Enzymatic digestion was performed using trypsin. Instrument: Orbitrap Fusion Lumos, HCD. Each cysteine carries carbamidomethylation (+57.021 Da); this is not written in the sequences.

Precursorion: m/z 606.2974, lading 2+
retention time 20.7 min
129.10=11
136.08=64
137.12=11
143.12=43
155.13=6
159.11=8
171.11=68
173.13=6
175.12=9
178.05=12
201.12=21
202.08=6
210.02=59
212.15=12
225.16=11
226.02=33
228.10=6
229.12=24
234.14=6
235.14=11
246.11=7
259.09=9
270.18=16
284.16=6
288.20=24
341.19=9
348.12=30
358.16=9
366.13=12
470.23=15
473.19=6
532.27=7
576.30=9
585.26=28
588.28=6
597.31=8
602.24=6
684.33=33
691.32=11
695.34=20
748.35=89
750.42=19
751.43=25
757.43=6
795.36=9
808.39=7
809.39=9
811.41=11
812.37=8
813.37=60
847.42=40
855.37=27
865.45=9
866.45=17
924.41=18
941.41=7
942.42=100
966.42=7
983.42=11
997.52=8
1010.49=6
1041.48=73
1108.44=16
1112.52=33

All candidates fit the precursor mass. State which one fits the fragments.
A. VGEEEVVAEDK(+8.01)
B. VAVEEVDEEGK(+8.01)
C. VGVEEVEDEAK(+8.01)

(B)

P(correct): 99%
Matched peaks: y1-H2O at 137.12; a2 at 143.12; y1 at 155.13; b2 at 171.11; y2 at 212.15; b3 at 270.18; y3 at 341.19; internal VEE at 358.16; y4 at 470.23; internal EEVD at 473.19; y5 at 585.26; y6 at 684.33; y7-H2O at 795.36; y7 at 813.37; y8-H2O at 924.41; y8 at 942.42; y9 at 1041.48; y10 at 1112.52